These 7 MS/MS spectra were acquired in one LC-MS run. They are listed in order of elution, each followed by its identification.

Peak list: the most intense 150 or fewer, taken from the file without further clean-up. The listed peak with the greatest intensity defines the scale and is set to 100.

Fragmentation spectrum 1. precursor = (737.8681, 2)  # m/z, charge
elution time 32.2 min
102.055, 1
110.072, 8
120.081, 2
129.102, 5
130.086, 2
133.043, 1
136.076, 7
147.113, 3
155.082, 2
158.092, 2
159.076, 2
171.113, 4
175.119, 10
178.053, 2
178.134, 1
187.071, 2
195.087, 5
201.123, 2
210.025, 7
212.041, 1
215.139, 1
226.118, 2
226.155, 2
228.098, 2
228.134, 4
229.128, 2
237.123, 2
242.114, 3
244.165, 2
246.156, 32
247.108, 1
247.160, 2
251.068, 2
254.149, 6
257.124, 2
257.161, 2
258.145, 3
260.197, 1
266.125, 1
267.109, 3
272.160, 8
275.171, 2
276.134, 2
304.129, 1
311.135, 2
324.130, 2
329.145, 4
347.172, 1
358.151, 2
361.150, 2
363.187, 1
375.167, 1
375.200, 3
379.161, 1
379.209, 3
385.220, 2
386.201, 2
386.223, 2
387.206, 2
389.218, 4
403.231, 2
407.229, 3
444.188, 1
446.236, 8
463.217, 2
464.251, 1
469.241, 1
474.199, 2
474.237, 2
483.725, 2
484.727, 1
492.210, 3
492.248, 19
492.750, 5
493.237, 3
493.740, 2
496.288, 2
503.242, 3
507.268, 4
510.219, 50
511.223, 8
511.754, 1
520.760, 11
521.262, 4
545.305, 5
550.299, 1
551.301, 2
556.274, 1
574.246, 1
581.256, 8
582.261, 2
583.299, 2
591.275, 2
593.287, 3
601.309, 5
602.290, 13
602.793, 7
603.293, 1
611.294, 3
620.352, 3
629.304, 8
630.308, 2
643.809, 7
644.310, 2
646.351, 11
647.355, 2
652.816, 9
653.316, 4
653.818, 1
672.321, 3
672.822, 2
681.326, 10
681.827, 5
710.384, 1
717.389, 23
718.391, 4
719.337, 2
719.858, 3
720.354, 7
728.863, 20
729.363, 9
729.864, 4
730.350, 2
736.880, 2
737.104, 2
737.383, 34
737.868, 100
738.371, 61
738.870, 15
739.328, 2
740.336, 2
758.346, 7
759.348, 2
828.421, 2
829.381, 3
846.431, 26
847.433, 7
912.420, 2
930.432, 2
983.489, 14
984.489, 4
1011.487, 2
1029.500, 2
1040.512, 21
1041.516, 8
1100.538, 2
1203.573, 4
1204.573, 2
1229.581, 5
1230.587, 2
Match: LGTYGHEATVAEAR
Assignment confidence: 0.99
Alternatives: nothing close
Peaks accounted for: 102.055: imm(E); 110.072: imm(H); 136.076: imm(Y); 158.092: y1-NH3; 159.076: int GT; 171.113: b2; 175.119: y1; 195.087: int GH; 201.123: int TV; 229.128: y2-NH3; 244.165: a3; 246.156: y2; 247.160: y2 13C; 254.149: b3-H2O; 267.109: int HE; 272.160: b3; 324.130: int GHE; 358.151: int YGH; 375.200: y3; 379.161: int GTYG; 446.236: y4; 464.251: a5; 474.237: b5-H2O; 492.248: b5; 511.754: y10-H2O 2+; 520.760: y10 2+; 521.262: y10 2+ 13C; 545.305: y5; 593.287: y11-H2O 2+; 601.309: a6; 602.290: y11 2+; 602.793: y11 2+ 13C; 603.293: y11 2+ 13C2; 611.294: b6-H2O; 629.304: b6; 630.308: b6 13C; 643.809: y12-H2O 2+; 644.310: y12-H2O 2+ 13C; 646.351: y6; 647.355: y6 13C; 652.816: y12 2+; 653.316: y12 2+ 13C; 653.818: y12 2+ 13C2; 672.321: y13-H2O 2+; 672.822: y13-H2O 2+ 13C; 681.326: y13 2+; 681.827: y13 2+ 13C; 717.389: y7; 718.391: y7 13C; 728.863: parent-H2O 2+; 729.363: parent-H2O 2+ 13C; 729.864: parent-H2O 2+ 13C2; 730.350: a7; 737.868: parent 2+; 738.371: parent 2+ 13C; 738.870: parent 2+ 13C2; 740.336: b7-H2O; 758.346: b7; 759.348: b7 13C; 828.421: y8-H2O; 829.381: b8; 846.431: y8; 847.433: y8 13C; 912.420: b9-H2O; 930.432: b9; 983.489: y9; 984.489: y9 13C; 1011.487: b10-H2O; 1029.500: b10; 1040.512: y10; 1041.516: y10 13C; 1100.538: b11; 1203.573: y11; 1204.573: y11 13C; 1229.581: b12; 1230.587: b12 13C

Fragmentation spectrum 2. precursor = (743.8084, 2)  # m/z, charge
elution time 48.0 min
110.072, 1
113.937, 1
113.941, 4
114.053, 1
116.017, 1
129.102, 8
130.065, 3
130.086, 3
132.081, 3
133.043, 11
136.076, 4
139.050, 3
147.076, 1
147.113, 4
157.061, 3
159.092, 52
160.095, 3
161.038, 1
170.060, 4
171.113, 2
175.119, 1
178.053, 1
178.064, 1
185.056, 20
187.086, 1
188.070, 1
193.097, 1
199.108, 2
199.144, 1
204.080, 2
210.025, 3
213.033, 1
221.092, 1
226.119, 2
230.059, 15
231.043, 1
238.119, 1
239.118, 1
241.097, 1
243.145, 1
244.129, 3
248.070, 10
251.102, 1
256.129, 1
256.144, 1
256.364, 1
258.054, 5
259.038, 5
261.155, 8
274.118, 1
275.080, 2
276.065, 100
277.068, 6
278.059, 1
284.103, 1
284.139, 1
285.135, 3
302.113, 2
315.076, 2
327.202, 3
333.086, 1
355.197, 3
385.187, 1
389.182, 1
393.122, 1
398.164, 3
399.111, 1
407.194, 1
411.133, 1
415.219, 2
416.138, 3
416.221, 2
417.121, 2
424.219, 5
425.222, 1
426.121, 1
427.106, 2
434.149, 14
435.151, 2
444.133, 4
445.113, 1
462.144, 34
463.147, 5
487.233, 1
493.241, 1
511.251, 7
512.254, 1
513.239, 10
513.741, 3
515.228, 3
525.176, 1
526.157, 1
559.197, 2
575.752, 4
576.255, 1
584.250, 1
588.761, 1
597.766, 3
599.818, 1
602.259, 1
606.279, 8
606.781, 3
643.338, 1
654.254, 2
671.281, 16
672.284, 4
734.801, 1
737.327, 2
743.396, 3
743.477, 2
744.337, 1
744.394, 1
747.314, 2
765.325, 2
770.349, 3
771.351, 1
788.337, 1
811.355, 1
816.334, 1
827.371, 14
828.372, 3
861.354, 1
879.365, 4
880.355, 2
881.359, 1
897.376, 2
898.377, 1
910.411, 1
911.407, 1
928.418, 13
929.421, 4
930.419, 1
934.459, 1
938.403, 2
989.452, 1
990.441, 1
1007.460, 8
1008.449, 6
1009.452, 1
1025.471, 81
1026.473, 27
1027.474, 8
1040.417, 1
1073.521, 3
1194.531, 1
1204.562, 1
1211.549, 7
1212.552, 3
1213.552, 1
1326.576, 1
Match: C(cam)DWPTGVC(cam)SYNK
Assignment confidence: 0.99
Alternatives: nothing close
Peaks accounted for: 129.102: y1-H2O; 130.086: y1-NH3; 133.043: a1; 136.076: imm(Y); 147.113: y1; 159.092: imm(W); 160.095: imm(W) 13C; 171.113: int PT-CO; 199.108: int PT; 238.119: int PTG-H2O; 243.145: y2-H2O; 244.129: y2-NH3; 248.070: a2; 251.102: int SY; 256.129: int PTG; 256.144: int WP-CO; 258.054: b2-H2O; 261.155: y2; 274.118: int DW-CO; 276.065: b2; 277.068: b2 13C; 284.139: int WP; 302.113: int DW; 355.197: int PTGV; 385.187: int WPT; 393.122: int C(cam)SY-H2O; 407.194: y3-NH3; 411.133: int C(cam)SY; 424.219: y3; 425.222: y3 13C; 434.149: a3; 435.151: a3 13C; 444.133: b3-H2O; 462.144: b3; 463.147: b3 13C; 493.241: y4-H2O; 511.251: y4; 512.254: y4 13C; 513.239: y9 2+; 513.741: y9 2+ 13C; 515.228: int PTGVC(cam); 525.176: int C(cam)SYN; 559.197: b4; 597.766: y10-NH3 2+; 602.259: int PTGVC(cam)S; 606.279: y10 2+; 606.781: y10 2+ 13C; 654.254: y5-NH3; 671.281: y5; 672.284: y5 13C; 734.801: parent-H2O 2+; 770.349: y6; 771.351: y6 13C; 788.337: a7; 816.334: b7; 827.371: y7; 828.372: y7 13C; 910.411: y8-H2O; 911.407: y8-H2O 13C; 928.418: y8; 929.421: y8 13C; 930.419: y8 13C2; 1007.460: y9-H2O; 1008.449: y9-NH3; 1009.452: y9-NH3 13C; 1025.471: y9; 1026.473: y9 13C; 1027.474: y9 13C2; 1194.531: y10-NH3; 1211.549: y10; 1212.552: y10 13C; 1213.552: y10 13C2; 1326.576: y11

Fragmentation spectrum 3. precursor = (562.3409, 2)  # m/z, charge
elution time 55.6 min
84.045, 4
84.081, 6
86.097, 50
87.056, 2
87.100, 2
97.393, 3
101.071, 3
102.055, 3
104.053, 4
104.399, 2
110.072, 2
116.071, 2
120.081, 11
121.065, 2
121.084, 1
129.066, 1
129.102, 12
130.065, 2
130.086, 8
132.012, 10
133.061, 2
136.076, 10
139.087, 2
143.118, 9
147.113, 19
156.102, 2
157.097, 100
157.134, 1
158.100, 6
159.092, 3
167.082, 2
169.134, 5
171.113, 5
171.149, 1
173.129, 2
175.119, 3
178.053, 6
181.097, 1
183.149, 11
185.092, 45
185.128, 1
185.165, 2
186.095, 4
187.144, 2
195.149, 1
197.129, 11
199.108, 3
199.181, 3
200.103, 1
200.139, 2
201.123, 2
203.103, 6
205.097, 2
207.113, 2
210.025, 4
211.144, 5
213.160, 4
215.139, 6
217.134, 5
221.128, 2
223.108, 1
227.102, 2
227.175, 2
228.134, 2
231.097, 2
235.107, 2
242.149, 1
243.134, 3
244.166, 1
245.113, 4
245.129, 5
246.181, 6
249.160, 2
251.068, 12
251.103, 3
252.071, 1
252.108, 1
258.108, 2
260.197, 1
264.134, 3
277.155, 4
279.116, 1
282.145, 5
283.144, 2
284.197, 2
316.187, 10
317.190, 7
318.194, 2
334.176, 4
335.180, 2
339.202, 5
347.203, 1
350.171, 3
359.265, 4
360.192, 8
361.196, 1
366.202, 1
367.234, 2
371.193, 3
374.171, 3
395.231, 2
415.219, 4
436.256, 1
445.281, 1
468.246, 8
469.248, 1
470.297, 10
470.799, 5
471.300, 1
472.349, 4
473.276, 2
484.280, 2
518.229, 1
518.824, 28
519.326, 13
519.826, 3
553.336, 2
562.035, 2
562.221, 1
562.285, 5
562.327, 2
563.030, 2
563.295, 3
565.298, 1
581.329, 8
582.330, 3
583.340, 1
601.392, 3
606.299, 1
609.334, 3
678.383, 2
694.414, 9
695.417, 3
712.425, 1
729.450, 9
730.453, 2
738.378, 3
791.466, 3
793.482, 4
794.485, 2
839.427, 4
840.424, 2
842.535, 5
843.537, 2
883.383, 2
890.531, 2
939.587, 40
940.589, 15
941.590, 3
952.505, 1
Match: SPPIQEILVK
Assignment confidence: 0.99
Alternatives: nothing close
Peaks accounted for: 84.045: imm(E-H2O); 84.081: imm(K-NH3); 86.097: imm(L/I); 87.100: imm(L/I) 13C; 101.071: imm(Q); 102.055: imm(E); 129.102: y1-H2O; 130.086: y1-NH3; 147.113: y1; 157.097: a2; 158.100: a2 13C; 167.082: b2-H2O; 183.149: int PI-CO; 185.092: b2; 185.165: int LV-CO; 186.095: b2 13C; 199.181: int IL-CO; 211.144: int PI; 213.160: int LV; 215.139: int EI-CO; 227.175: int IL; 242.149: int IQ; 243.134: int EI; 246.181: y2; 258.108: int QE; 264.134: b3-H2O; 282.145: b3; 339.202: int PIQ; 359.265: y3; 367.234: a4; 371.193: int IQE; 395.231: b4; 436.256: int PPIQ; 468.246: int PIQE; 469.248: int PIQE 13C; 470.297: y8 2+; 470.799: y8 2+ 13C; 471.300: y8 2+ 13C2; 472.349: y4; 484.280: int IQEI; 518.824: y9 2+; 519.326: y9 2+ 13C; 519.826: y9 2+ 13C2; 553.336: parent-H2O 2+; 565.298: int PPIQE; 581.329: int PIQEI; 582.330: int PIQEI 13C; 601.392: y5; 678.383: int PPIQEI; 694.414: int PIQEIL; 695.417: int PIQEIL 13C; 712.425: y6-NH3; 729.450: y6; 730.453: y6 13C; 842.535: y7; 843.537: y7 13C; 939.587: y8; 940.589: y8 13C; 941.590: y8 13C2
Probably co-isolated: GILTEYVATR, charge 2, m/z 561.81; its peaks: 171.113: b2; 175.119: y1; 284.197: b3; 347.203: y3; 609.334: y5; 738.378: y6; 839.427: y7; 952.505: y8

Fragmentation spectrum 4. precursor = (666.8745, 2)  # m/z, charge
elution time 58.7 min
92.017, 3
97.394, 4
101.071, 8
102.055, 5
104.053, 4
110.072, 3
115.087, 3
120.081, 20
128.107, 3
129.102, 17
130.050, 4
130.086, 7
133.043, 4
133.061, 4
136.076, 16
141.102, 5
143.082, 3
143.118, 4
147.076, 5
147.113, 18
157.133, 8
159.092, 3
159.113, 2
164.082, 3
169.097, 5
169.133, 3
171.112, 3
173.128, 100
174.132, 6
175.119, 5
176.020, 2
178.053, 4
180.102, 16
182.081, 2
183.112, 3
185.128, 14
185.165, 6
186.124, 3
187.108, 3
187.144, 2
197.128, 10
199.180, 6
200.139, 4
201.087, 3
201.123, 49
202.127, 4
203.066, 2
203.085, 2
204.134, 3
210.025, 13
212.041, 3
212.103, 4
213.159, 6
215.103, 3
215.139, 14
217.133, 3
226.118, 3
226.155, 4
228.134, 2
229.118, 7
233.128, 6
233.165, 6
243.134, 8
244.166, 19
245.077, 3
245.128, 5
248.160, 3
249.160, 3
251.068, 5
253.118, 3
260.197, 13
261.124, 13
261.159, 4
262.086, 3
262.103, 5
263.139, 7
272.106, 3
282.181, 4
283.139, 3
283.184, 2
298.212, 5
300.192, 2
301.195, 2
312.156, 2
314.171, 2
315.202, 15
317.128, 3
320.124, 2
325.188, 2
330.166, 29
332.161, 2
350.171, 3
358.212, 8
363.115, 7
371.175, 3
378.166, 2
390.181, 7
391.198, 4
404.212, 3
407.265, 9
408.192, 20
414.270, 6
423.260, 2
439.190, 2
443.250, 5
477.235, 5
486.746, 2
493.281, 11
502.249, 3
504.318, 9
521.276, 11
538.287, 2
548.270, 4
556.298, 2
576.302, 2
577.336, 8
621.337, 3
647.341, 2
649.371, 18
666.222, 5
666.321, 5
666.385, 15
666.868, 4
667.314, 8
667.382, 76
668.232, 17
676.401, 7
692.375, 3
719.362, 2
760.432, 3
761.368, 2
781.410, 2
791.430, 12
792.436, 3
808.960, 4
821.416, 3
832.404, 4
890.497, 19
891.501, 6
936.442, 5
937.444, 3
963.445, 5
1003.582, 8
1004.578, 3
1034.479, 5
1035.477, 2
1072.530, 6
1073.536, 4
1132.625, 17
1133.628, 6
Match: TVEIVDVYVAPK
Assignment confidence: 0.99
Alternatives: nothing close
Peaks accounted for: 102.055: imm(E); 129.102: y1-H2O; 130.086: y1-NH3; 136.076: imm(Y); 141.102: int AP-CO; 143.118: int VA-CO; 147.113: y1; 169.097: int AP; 171.112: int VA; 173.128: a2; 174.132: a2 13C; 183.112: b2-H2O; 185.165: int IV-CO; 187.108: int VD-CO; 201.123: b2; 202.127: b2 13C; 213.159: int IV; 215.103: int VD; 215.139: int EI-CO; 226.155: y2-H2O; 229.118: int VE; 243.134: int EI; 244.166: y2; 263.139: int VY; 312.156: b3-H2O; 314.171: int VDV; 315.202: y3; 330.166: b3; 378.166: int DVY; 414.270: y4; 443.250: b4; 477.235: int VDVY; 577.336: y5; 676.401: y6; 791.430: y7; 792.436: y7 13C; 890.497: y8; 891.501: y8 13C; 1003.582: y9; 1004.578: y9 13C; 1132.625: y10; 1133.628: y10 13C

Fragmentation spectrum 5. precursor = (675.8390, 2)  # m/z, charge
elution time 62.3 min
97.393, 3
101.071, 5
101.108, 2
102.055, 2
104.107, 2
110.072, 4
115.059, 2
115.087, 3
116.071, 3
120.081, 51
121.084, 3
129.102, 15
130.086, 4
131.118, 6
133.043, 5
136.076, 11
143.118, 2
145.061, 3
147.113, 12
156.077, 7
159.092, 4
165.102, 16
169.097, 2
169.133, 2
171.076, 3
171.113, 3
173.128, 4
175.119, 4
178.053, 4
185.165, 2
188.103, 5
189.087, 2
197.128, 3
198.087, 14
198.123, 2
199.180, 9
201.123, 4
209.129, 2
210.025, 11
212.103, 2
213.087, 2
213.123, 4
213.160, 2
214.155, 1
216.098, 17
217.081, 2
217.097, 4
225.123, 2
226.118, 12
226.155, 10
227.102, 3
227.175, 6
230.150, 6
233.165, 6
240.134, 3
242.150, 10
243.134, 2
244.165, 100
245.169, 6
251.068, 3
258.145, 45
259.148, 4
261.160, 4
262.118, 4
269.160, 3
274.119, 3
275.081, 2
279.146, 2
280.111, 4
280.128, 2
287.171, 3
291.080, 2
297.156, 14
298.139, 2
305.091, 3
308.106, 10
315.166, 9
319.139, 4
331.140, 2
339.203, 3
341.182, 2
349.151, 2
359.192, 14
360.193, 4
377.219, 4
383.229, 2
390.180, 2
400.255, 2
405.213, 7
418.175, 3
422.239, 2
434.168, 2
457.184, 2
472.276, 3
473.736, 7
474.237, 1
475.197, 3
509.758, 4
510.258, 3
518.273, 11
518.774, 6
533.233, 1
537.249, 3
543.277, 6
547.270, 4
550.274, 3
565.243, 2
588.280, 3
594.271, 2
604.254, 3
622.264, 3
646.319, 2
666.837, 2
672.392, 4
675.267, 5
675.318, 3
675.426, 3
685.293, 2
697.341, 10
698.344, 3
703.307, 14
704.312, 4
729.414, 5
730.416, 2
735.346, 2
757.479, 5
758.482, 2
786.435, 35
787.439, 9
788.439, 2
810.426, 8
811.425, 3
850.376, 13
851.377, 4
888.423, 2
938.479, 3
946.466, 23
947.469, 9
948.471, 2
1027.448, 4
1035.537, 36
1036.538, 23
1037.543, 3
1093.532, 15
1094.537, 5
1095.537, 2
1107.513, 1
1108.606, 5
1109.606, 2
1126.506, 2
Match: SGIFC(cam)GGSLIDPK
Assignment confidence: 0.99
Alternatives: nothing close
Peaks accounted for: 101.108: imm(K); 120.081: imm(F); 121.084: imm(F) 13C; 129.102: y1-H2O; 130.086: y1-NH3; 133.043: imm(C(cam)); 143.118: int GI-CO; 145.061: b2; 147.113: y1; 171.113: int GI; 173.128: int SL-CO; 199.180: int LI-CO; 201.123: int SL; 213.087: int DP; 226.155: y2-H2O; 227.175: int LI; 230.150: a3; 233.165: int IF-CO; 240.134: b3-H2O; 244.165: y2; 245.169: y2 13C; 258.145: b3; 259.148: b3 13C; 261.160: int IF; 275.081: int C(cam)GG; 280.111: int FC(cam)-CO; 308.106: int FC(cam); 315.166: int GGSL; 341.182: y3-H2O; 359.192: y3; 360.193: y3 13C; 377.219: a4; 405.213: b4; 472.276: y4; 473.736: y9 2+; 474.237: y9 2+ 13C; 537.249: a5; 547.270: y10 2+; 565.243: b5; 594.271: a6; 604.254: b6-H2O; 622.264: b6; 666.837: parent-H2O 2+; 672.392: y6; 729.414: y7; 730.416: y7 13C; 786.435: y8; 787.439: y8 13C; 788.439: y8 13C2; 946.466: y9; 947.469: y9 13C; 948.471: y9 13C2; 1093.532: y10; 1094.537: y10 13C; 1095.537: y10 13C2; 1107.513: b11

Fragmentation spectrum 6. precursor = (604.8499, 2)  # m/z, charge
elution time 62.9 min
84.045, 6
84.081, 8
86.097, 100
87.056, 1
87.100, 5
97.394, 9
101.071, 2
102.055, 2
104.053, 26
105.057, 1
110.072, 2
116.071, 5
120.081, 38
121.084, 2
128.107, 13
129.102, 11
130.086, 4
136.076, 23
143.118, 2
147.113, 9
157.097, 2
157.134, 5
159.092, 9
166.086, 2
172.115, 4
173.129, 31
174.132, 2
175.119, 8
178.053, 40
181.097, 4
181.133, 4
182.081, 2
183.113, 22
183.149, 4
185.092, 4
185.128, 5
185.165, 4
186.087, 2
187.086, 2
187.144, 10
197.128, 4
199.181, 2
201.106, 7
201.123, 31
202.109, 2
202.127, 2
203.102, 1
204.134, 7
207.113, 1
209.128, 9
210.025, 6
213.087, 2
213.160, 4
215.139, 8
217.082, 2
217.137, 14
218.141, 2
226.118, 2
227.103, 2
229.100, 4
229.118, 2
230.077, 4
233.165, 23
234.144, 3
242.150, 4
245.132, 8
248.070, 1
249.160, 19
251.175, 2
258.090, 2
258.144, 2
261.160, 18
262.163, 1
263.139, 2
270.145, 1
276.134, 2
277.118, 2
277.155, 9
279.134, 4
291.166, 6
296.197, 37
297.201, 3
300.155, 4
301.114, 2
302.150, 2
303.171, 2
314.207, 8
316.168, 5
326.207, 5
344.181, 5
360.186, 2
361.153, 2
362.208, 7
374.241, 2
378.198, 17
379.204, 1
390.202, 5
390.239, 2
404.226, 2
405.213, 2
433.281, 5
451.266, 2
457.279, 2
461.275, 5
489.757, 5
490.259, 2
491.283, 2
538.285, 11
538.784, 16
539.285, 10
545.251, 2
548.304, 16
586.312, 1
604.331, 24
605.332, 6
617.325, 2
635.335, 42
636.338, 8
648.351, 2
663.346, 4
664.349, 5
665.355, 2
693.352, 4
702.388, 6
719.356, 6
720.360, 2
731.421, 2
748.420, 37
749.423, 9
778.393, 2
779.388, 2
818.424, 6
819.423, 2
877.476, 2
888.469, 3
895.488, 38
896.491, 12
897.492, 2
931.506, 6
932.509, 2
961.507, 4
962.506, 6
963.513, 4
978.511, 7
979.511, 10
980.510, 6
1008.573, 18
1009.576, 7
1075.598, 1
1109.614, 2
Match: VTLFISGISGSK
Assignment confidence: 0.99
Alternatives: nothing close
Peaks accounted for: 84.081: imm(K-NH3); 86.097: imm(L/I); 87.100: imm(L/I) 13C; 120.081: imm(F); 121.084: imm(F) 13C; 129.102: y1-H2O; 130.086: y1-NH3; 147.113: y1; 173.129: a2; 174.132: a2 13C; 183.113: b2-H2O; 187.144: int TL-CO; 197.128: int TL-H2O; 201.123: b2; 202.127: b2 13C; 215.139: int TL; 233.165: int LF-CO; 234.144: y2; 258.144: int ISG; 261.160: int LF; 262.163: int LF 13C; 291.166: y3; 296.197: b3-H2O; 297.201: b3-H2O 13C; 314.207: b3; 360.186: y4-H2O; 362.208: int TLF; 374.241: int LFI; 378.198: y4; 379.204: y4 13C; 405.213: int FISG; 433.281: a4; 461.275: b4; 491.283: y5; 548.304: y6; 617.325: y7-H2O; 635.335: y7; 636.338: y7 13C; 748.420: y8; 749.423: y8 13C; 877.476: y9-H2O; 895.488: y9; 896.491: y9 13C; 897.492: y9 13C2; 1008.573: y10; 1009.576: y10 13C; 1109.614: y11

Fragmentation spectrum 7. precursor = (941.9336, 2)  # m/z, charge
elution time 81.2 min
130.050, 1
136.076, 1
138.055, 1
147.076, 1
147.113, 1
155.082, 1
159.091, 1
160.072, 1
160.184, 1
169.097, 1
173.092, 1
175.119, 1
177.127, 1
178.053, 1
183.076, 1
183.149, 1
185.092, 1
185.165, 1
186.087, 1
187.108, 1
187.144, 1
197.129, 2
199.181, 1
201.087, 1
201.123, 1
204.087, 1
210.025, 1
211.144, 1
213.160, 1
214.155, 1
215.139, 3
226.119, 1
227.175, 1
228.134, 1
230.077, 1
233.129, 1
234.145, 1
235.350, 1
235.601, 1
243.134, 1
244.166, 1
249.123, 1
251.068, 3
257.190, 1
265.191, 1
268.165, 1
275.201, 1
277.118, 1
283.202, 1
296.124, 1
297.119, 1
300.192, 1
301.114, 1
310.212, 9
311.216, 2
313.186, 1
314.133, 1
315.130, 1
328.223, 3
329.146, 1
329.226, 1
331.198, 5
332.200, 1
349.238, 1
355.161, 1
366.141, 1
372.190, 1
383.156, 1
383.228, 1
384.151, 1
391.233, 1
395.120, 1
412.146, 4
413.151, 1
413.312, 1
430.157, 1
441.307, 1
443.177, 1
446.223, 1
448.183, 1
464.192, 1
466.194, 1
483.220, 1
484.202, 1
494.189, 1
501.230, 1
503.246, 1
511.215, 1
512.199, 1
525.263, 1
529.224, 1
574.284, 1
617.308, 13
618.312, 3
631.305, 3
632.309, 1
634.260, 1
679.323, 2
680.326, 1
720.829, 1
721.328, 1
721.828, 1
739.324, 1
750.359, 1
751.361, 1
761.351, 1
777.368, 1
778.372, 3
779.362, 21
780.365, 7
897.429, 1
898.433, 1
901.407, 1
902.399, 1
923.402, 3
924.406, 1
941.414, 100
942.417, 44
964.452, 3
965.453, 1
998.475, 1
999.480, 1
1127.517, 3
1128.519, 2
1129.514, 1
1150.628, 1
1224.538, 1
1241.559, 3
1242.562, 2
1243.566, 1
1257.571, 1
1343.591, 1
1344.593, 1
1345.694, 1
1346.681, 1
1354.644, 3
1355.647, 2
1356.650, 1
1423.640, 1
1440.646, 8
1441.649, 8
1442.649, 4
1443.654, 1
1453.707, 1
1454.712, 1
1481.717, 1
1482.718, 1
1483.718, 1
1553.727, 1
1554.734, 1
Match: EANDVLNYWFGAGDPSK
Assignment confidence: 0.99
Alternatives: nothing close
Peaks accounted for: 136.076: imm(Y); 147.113: y1; 159.091: imm(W); 173.092: a2; 183.076: b2-H2O; 186.087: int GAG; 201.087: b2; 234.145: y2; 297.119: b3-H2O; 301.114: int AND; 313.186: y3-H2O; 315.130: b3; 329.146: int NDV; 331.198: y3; 332.200: y3 13C; 412.146: b4-H2O; 413.151: b4-H2O 13C; 430.157: b4; 446.223: y4; 464.192: int NYW; 501.230: a5; 503.246: y5; 511.215: b5-H2O; 512.199: b5-NH3; 529.224: b5; 574.284: y6; 631.305: y7; 632.309: y7 13C; 739.324: b7-NH3; 761.351: y8-NH3; 778.372: y8; 901.407: b8-H2O; 964.452: y9; 965.453: y9 13C; 1127.517: y10; 1128.519: y10 13C; 1129.514: y10 13C2; 1224.538: y11-NH3; 1241.559: y11; 1242.562: y11 13C; 1243.566: y11 13C2; 1354.644: y12; 1355.647: y12 13C; 1356.650: y12 13C2; 1453.707: y13; 1454.712: y13 13C
Probably co-isolated: ITILPSEETFAPMFER, charge 2, m/z 940.97; its peaks: 175.119: y1; 215.139: b2; 328.223: b3; 441.307: b4; 679.323: y5; 750.359: y6; 897.429: y7; 998.475: y8; 1343.591: y11; 1440.646: y12; 1553.727: y13

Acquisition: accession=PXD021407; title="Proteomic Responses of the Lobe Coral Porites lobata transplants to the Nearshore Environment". Sample: Porites lobata. The digest was prepared with trypsin. Acquisition details: instrument Q Exactive, fragmentation HCD.